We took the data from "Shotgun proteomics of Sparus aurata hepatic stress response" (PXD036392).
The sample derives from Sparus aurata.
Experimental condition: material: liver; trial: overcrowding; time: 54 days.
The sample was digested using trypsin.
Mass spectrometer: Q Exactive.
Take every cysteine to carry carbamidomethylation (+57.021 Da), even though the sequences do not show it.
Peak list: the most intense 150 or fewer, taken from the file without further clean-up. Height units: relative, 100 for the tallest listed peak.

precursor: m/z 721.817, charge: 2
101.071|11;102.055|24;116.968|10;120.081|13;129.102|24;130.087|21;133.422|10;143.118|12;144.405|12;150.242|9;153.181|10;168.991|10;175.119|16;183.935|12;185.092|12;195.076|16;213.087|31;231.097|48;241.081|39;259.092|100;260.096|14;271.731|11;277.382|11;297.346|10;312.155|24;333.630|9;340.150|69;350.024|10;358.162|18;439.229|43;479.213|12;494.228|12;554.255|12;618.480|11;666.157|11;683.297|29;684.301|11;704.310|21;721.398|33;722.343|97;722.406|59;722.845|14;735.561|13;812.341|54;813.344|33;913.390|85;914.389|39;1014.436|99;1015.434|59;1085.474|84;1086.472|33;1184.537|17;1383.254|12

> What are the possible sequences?
EEVATTEEDTYR (prob. 99%)

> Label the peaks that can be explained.
102.055 [a1]; 175.119 [y1]; 231.097 [a2]; 241.081 [b2-H2O]; 259.092 [b2]; 260.096 [b2 13C]; 340.150 [b3-H2O]; 358.162 [b3]; 439.229 [y3]; 554.255 [y4]; 683.297 [y5]; 684.301 [y5 13C]; 812.341 [y6]; 813.344 [y6 13C]; 913.390 [y7]; 914.389 [y7 13C]; 1014.436 [y8]; 1015.434 [y8 13C]; 1085.474 [y9]; 1086.472 [y9 13C]; 1184.537 [y10]